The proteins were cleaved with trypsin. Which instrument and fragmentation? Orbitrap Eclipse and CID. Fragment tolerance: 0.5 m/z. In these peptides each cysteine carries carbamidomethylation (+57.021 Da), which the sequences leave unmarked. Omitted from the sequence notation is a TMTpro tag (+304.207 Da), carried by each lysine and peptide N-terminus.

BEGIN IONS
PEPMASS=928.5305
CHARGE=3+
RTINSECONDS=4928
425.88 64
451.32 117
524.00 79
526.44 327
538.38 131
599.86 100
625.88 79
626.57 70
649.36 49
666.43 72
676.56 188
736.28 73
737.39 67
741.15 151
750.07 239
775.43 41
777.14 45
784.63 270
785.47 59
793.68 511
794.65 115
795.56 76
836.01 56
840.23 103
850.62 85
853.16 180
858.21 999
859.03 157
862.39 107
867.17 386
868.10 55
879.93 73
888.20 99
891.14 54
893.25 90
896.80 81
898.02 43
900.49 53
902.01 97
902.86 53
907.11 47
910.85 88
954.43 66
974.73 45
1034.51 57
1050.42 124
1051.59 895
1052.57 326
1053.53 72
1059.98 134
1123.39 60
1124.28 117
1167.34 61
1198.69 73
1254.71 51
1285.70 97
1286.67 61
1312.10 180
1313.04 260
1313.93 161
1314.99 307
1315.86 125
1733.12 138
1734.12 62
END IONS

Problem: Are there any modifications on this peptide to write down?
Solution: No, none to report.

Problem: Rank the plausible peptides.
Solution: KLPVGFTFSFPCQQSK (secure, 99%)

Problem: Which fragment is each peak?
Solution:
ion	m/z
y1	451.32
y2	538.38
y3	666.43
y5	954.43
y6	1051.59
y6++	526.44
y7	1198.69
y7++	599.86
y8	1285.70
b2	850.62
b2++	425.88
b4++	524.00
b6++	625.88
b7++	676.56
b8++	750.07
b9++	793.68
b10	1733.12
b10++	867.17
b13++	1059.98
b15++	1167.34
y3-NH3	649.36
y6-NH3	1034.51
b8-H2O++	741.15
b9-H2O++	784.63
b10-H2O++	858.21
y6 isotope	1052.57
y8 isotope	1286.67
b10 isotope	1734.12

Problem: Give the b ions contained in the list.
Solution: b2, b4, b6, b7, b8, b9, b10, b13 and b15.